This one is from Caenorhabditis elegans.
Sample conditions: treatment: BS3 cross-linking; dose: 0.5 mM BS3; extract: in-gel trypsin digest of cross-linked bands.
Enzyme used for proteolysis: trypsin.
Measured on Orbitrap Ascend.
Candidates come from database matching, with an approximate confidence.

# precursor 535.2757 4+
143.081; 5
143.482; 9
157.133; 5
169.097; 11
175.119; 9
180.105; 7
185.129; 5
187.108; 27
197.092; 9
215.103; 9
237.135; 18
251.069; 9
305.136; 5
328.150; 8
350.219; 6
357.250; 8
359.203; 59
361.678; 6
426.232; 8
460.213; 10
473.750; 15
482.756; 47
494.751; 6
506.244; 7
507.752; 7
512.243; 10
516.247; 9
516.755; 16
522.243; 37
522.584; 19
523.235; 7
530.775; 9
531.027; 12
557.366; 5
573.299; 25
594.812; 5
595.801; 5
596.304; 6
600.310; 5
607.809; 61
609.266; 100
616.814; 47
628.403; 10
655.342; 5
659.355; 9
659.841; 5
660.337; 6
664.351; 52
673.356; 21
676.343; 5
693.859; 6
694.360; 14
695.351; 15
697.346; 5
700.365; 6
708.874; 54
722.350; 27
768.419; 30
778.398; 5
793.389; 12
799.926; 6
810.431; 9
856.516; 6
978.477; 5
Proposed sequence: VHINGC(+57.02)HTLLSLALSM(+31.99)PSR
How sure: 0.90
Monoisotopic mass: 2137.0772 Da; Bonds covered: 11 of 18; Protein's organism: Caenorhabditis elegans; Stretches of unproven order: V1-H2, N4-T8, S15-M16, P17-S18
Annotation: 157.133 is int(LA-CO), 175.119 is y1, 180.105 is y3++, 185.129 is int(LA), 237.135 is b2, 251.069 is int(SM(+31.99)), 305.136 is y5++, 350.219 is b3, 359.203 is y3, 361.678 is y6++, 460.213 is b8++, 507.752 is b9-H2O++, 516.755 is b9++, 530.775 is precursor-H2O++++, 531.027 is precursor-H2O++++ isotope, 573.299 is b10++, 607.809 is b11-H2O++, 609.266 is y5, 616.814 is b11++, 664.351 is b12-H2O++, 673.356 is b12++, 700.365 is b13-NH3++, 708.874 is b13++, 722.350 is y6, 793.389 is y7, 799.926 is b15-H2O++